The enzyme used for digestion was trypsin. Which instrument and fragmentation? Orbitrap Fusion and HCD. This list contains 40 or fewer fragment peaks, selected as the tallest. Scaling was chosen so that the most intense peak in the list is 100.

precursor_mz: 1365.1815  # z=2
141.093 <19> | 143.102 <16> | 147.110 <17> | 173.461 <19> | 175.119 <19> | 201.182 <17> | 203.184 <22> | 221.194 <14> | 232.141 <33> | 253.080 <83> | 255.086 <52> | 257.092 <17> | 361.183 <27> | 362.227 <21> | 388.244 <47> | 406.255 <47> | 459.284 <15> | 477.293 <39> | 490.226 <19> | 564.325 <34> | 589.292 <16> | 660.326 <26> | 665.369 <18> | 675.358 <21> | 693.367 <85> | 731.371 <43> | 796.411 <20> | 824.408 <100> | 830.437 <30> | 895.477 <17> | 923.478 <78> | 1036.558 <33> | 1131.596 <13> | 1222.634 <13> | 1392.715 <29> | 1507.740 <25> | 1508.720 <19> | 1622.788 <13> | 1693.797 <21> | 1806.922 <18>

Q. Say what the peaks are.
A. 175.119 is y(1)+ +R; 232.141 is y(2)+ +G; 361.183 is y(3)+ +E; 490.226 is y(4)+ +E; 589.292 is y(5)+ +V; 660.326 is y(6)+ +A; 731.371 is y(7)+ +A; 830.437 is y(8)+ +V; 1131.596 is y(11)+ +STI; 1392.715 is y(13)+ +NF; 1507.740 is y(14)+ +D; 1622.788 is y(15)+ +D; 1693.797 is y(16)+ +A; 1806.922 is y(17)+ +L; 406.255 is b(1)+ +(+304.21)-T; 477.293 is b(2)+ +A; 564.325 is b(3)+ +S; 693.367 is b(4)+ +E; 824.408 is b(5)+ +M; 923.478 is b(6)+ +V; 1036.558 is b(7)+ +L; 1222.634 is b(9)+ +AD; 459.284 is b(2)-H2O+; 675.358 is b(4)-H2O+; 796.411 is a(5)+

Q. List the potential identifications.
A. (+304.21)-TASEMVLADDNFSTIVAAVEEGR, probability 0.99

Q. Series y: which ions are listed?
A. y1, y2, y3, y4, y5, y6, y7, y8, y11, y13, y14, y15, y16 and y17.

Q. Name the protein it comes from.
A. Sarcoplasmic/endoplasmic reticulum calcium ATPase 2 (ATP2A2, P11607), residues 728 to 750; number of other genes with the same peptide: 9.

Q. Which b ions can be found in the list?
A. b1, b2, b3, b4, b5, b6, b7 and b9.

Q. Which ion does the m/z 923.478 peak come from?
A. The peak at m/z 923.478 belongs to b(6)+, i.e. the first 6 residues (TASEMV), charge 1+.